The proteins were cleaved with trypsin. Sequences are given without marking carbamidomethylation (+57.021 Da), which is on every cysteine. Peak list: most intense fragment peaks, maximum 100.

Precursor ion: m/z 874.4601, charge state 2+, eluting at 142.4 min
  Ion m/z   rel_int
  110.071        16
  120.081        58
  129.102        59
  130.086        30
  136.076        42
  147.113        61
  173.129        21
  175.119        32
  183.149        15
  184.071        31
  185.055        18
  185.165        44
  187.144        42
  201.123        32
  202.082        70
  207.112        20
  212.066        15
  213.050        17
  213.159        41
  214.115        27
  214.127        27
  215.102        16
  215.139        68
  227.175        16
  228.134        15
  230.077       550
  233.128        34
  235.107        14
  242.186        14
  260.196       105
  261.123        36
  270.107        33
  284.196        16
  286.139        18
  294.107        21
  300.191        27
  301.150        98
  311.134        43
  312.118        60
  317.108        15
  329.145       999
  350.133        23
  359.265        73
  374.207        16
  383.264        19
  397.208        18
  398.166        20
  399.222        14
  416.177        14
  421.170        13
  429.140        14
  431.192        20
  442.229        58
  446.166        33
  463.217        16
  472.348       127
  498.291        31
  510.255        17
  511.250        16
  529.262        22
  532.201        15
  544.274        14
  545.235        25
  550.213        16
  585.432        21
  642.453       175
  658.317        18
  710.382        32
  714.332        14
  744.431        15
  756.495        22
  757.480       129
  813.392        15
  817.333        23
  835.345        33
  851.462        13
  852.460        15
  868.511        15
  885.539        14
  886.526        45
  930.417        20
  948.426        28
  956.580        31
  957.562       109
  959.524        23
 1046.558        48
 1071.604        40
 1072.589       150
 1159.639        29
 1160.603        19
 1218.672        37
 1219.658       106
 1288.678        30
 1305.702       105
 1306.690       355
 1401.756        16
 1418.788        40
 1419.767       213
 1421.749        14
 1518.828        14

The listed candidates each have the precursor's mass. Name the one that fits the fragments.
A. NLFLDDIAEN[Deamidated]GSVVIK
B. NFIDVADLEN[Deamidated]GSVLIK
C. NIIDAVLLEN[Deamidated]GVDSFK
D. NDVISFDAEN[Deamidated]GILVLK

D, peptide NDVISFDAEN[Deamidated]GILVLK. Matched b and y ions by option: 4 for A, 4 for B, 2 for C and 19 for D.

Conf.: 0.99
Identified fragments:
  147.113 y1
  260.196 y2
  359.265 y3
  472.348 y4
  585.432 y5
  642.453 y6
  757.480 y7
  886.526 y8
  957.562 y9
  1072.589 y10
  1219.658 y11
  1306.690 y12
  1419.767 y13
  710.382 y13^2
  1518.828 y14
  230.077 b2
  329.145 b3
  442.229 b4
  529.262 b5
  129.102 y1-H2O
  130.086 y1-NH3
  242.186 y2-H2O
  868.511 y8-H2O
  1288.678 y12-H2O
  1401.756 y13-H2O
  212.066 b2-H2O
  213.050 b2-NH3
  311.134 b3-H2O
  312.118 b3-NH3
  511.250 b5-H2O
  658.317 b6-H2O
  202.082 a2
  301.150 a3
  173.129 int(IS-CO)
  185.165 int(VI-CO)
  201.123 int(IS)
  207.112 int(SF-CO)
  213.159 int(VI)
  215.102 int(DV)
  227.175 int(IL)
  235.107 int(SF)
  284.196 int(GIL)
  286.139 int(N[Deamidated]GI)
  300.191 int(VIS)
  350.133 int(SFD)
  383.264 int(GILV)
  399.222 int(N[Deamidated]GIL)
  421.170 int(SFDA)
  463.217 int(ISFD)
  120.081 Imm-F